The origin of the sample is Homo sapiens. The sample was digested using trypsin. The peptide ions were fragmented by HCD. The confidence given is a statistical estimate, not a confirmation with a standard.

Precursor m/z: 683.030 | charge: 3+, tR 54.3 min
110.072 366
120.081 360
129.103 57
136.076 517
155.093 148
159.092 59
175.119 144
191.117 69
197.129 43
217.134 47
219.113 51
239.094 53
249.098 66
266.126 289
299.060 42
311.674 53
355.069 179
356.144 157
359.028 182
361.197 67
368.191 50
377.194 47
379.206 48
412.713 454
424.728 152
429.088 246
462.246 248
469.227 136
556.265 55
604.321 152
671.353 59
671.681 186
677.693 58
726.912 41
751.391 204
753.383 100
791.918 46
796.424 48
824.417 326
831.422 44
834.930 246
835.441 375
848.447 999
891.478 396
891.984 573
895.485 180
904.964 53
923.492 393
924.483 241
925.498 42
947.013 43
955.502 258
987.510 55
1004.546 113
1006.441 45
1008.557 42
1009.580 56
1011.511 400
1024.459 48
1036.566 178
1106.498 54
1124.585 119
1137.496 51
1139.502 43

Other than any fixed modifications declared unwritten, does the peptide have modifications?
No modifications to list.

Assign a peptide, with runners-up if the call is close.
1. RHQISMAVIYPFMQGLR, 0.99

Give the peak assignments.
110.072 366 imm(H)
120.081 360 imm(F)
129.103 57 none
136.076 517 imm(Y)
155.093 148 none
159.092 59 none
175.119 144 y1
191.117 69 none
197.129 43 none
217.134 47 none
219.113 51 none
239.094 53 none
249.098 66 none
266.126 289 internal-HQ
299.060 42 none
311.674 53 b5(2+)
355.069 179 none
356.144 157 none
359.028 182 none
361.197 67 none
368.191 50 b6-18(2+)
377.194 47 b6(2+)
379.206 48 internal-HQI
412.713 454 b7(2+)
424.728 152 y7(2+)
429.088 246 none
462.246 248 b8(2+)
469.227 136 none
556.265 55 none
604.321 152 y5
671.353 59 none
671.681 186 none
677.693 58 none
726.912 41 none
751.391 204 y6
753.383 100 b6
791.918 46 none
796.424 48 a7
824.417 326 b7
831.422 44 y7-17
834.930 246 none
835.441 375 none
848.447 999 y7
891.478 396 none
891.984 573 none
895.485 180 none
904.964 53 none
923.492 393 b8
924.483 241 none
925.498 42 none
947.013 43 none
955.502 258 none
987.510 55 none
1004.546 113 none
1006.441 45 none
1008.557 42 none
1009.580 56 none
1011.511 400 y8
1024.459 48 none
1036.566 178 b9
1106.498 54 none
1124.585 119 y9
1137.496 51 none
1139.502 43 none

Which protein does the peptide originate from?
DENN domain-containing protein 2D (DENND2D, Q9H6A0), residues 176 to 192.